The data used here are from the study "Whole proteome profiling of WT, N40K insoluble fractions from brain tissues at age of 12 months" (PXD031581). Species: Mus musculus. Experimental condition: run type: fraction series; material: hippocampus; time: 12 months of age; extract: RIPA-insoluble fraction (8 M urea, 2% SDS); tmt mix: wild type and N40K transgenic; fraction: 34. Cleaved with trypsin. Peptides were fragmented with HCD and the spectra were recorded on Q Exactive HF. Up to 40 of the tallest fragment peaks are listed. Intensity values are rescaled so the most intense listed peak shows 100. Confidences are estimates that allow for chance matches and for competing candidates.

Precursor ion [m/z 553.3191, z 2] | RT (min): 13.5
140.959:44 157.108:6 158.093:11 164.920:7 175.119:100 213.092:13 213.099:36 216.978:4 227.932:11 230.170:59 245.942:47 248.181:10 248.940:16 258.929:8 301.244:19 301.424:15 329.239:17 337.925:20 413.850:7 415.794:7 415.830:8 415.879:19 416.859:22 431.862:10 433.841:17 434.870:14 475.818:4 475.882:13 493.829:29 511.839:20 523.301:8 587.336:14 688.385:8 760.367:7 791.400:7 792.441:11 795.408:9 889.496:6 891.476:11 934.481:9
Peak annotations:
175.12	y1 +R
329.24	b1 +(+229.16)-V
587.34	b4 +SGN
688.39	b5 +T
157.11	y1-H2O
158.09	y1-NH3
760.37	y7-NH3
301.24	a1
230.17	cleaved tag
Candidate peptides:
- (+229.16)-VSGNTSRR [0.98]
Modifications: a TMT 6/10/11-plex tag on the N-terminus; Formula: C41[13C]4H81N16[15N]O15; Monoisotopic mass: 1104.6203 Da; Precursor error: +3.1 ppm; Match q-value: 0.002; Protein: Heterogeneous nuclear ribonucleoproteins C1/C2 (Hnrnpc, Q9Z204); Location: 161-168; Organism: Mus musculus; Neutral mass: 1104.624 Da; Order taken from the database: S2-N4, S6-R7